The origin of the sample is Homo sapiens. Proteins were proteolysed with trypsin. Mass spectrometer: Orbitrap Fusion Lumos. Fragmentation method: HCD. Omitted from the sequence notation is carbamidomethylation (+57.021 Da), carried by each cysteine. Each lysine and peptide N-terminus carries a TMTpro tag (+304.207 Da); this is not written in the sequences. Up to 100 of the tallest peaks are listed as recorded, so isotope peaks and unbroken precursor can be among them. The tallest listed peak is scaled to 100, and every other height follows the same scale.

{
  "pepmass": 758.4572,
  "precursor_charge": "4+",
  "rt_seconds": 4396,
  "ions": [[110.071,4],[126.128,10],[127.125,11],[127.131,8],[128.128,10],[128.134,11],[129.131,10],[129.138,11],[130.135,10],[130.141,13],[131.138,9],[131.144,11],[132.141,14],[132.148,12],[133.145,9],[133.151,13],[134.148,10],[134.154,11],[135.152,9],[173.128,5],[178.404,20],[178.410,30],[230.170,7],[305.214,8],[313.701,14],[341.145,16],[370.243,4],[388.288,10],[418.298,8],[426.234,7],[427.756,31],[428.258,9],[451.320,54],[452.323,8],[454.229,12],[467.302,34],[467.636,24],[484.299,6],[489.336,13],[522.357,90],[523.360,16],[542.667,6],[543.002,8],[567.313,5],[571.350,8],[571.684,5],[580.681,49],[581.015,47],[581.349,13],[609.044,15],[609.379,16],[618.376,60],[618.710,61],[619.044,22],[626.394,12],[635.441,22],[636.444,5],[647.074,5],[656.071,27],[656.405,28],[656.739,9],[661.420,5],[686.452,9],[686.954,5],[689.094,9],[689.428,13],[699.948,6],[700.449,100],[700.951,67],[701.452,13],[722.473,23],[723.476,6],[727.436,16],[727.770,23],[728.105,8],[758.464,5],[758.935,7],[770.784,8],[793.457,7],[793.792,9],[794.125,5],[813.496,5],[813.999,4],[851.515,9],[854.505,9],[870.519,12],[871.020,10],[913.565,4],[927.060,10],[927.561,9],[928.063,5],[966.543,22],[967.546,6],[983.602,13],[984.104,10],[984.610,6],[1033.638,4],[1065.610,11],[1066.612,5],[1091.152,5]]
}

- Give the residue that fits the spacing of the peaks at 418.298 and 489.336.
  Spacing 71.038 -> alanine (A), residue mass 71.037.

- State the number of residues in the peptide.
  The peptide has 19 residues.

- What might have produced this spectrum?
  IAHLDLKPENILVDESLAK
ID confidence: 0.99
Could also be: none close

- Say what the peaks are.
  110.07,H immonium
126.13,tag reporter
127.13,tag reporter
127.13,tag reporter
128.13,tag reporter
128.13,tag reporter
129.13,tag reporter
129.14,tag reporter
130.14,tag reporter
130.14,tag reporter
131.14,tag reporter
131.14,tag reporter
132.14,tag reporter
132.15,tag reporter
133.15,tag reporter
133.15,tag reporter
134.15,tag reporter
134.15,tag reporter
135.15,tag reporter
305.21,intact tag
313.70,b3^2
341.15,int PEN
370.24,b4^2
418.30,b1
427.76,b5^2
428.26,b5^2+i
451.32,y1
452.32,y1+i
454.23,int PENI
467.30,b7^3
467.64,b7^3+i
484.30,b6^2
489.34,b2
522.36,y2
523.36,y2+i
542.67,b9^3
543.00,b9^3+i
567.31,int PENIL
580.68,b10^3
581.02,b10^3+i
581.35,b10^3+2i
618.38,b11^3
618.71,b11^3+i
619.04,b11^3+2i
626.39,b3
635.44,y3
636.44,y3+i
656.07,b12^3
656.41,b12^3+i
656.74,b12^3+2i
661.42,int DLK
689.09,b13^3
689.43,b13^3+i
700.45,b7^2
700.95,b7^2+i
701.45,b7^2+2i
722.47,y4
723.48,y4+i
727.44,b14^3
727.77,b14^3+i
728.11,b14^3+2i
813.50,b9^2
814.00,b9^2+i
851.52,y5
854.51,b5
870.52,b10^2
871.02,b10^2+i
927.06,b11^2
927.56,b11^2+i
928.06,b11^2+2i
966.54,y6
967.55,y6+i
983.60,b12^2
984.10,b12^2+i
984.61,b12^2+2i
1065.61,y7
1066.61,y7+i

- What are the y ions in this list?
  y1, y2, y3, y4, y5, y6 and y7.

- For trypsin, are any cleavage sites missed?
  No missed sites.

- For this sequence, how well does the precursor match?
  We calculate m/z 758.4559, so the error is +1.7 ppm.

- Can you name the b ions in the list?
  b1, b2, b3, b4, b5, b6, b7, b9, b10, b11, b12, b13 and b14.